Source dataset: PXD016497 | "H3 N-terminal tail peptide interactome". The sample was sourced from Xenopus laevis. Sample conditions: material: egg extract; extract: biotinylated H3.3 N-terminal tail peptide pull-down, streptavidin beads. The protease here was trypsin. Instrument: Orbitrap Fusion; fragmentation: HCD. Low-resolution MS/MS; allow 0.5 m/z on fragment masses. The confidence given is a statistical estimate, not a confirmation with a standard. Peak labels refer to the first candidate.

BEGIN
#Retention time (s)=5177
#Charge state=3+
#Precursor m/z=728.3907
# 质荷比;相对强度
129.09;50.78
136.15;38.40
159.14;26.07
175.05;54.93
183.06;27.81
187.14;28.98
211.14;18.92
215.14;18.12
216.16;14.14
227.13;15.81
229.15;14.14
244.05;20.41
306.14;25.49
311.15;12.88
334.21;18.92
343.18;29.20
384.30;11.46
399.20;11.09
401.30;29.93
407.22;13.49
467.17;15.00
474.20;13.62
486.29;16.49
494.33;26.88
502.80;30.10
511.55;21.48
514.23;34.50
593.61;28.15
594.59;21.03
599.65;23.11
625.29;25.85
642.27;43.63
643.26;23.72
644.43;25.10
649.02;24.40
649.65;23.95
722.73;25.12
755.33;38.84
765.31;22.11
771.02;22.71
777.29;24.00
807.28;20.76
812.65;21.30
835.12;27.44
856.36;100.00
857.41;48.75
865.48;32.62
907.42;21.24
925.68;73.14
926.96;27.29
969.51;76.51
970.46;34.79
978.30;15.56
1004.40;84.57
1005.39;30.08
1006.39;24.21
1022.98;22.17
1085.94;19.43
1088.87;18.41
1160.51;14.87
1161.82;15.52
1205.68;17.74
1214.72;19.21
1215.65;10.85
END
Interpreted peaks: 159.14 -> imm W, 175.05 -> y1, 306.14 -> a2, 334.21 -> b2, 401.30 -> y3, 502.80 -> b8²⁺, 514.23 -> y4, 625.29 -> y5-NH3, 642.27 -> y5, 643.26 -> y5+i, 755.33 -> y6, 765.31 -> a6, 856.36 -> y7, 857.41 -> y7+i, 925.68 -> y16²⁺, 969.51 -> y8, 970.46 -> y8+i, 1004.40 -> b8, 1005.39 -> b8+i
Candidate: FWDTRSPNPLLTLQLPER
Reliability: 99%
Modifications: none | Chemical formula: C100H155N27O28 | Intensity explained: 46% | Cleavages seen: 9 of 17 | Protein: Rae1 protein homolog (XELAEV_18043499mg, A0A974H2F2) | Position in protein: 155-172